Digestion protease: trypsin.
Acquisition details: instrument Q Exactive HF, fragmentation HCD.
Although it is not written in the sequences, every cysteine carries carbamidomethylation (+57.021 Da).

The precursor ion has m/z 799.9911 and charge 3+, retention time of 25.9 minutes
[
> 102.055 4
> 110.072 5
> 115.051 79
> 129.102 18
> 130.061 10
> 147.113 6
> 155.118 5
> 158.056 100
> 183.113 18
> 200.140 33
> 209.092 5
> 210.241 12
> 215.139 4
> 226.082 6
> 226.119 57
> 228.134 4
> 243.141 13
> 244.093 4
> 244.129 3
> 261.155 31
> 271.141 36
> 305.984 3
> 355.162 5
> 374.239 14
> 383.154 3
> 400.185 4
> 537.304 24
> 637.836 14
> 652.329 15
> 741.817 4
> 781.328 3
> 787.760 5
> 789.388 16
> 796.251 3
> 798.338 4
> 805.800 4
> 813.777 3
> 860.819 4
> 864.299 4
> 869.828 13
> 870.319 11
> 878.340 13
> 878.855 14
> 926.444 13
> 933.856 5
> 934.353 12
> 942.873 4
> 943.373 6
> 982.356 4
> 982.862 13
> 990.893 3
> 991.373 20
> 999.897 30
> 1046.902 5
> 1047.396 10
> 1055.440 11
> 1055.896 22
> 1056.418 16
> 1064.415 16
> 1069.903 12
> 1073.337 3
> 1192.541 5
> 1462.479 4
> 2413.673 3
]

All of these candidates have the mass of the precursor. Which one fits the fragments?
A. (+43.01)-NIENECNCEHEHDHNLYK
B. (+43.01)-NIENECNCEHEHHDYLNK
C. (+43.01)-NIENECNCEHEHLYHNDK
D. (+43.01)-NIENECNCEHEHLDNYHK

(+43.01)-NIENECNCEHEHHDYLNK, option B. Matched b and y ions stand at 13 for A, 16 for B, 13 for C and 12 for D.

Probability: 90%
Fragment matches: 147.11: y1 | 261.16: y2 | 374.24: y3 | 537.30: y4 | 652.33: y5 | 789.39: y6 | 926.44: y7 | 1192.54: y9 | 798.34: y12++ | 878.34: y13++ | 942.87: y14++ | 999.90: y15++ | 1064.42: y16++ | 158.06: b1 | 271.14: b2 | 400.19: b3 | 129.10: y1-H2O | 244.13: y2-NH3 | 869.83: y13-NH3++ | 933.86: y14-H2O++ | 934.35: y14-NH3++ | 990.89: y15-H2O++ | 991.37: y15-NH3++ | 1055.90: y16-NH3++ | 383.15: b3-NH3 | 130.06: a1 | 200.14: int LN-CO | 226.08: int EN-H2O | 228.13: int LN | 244.09: int EN | 102.06: E immonium | 110.07: H immonium | 943.37: y14++ iso1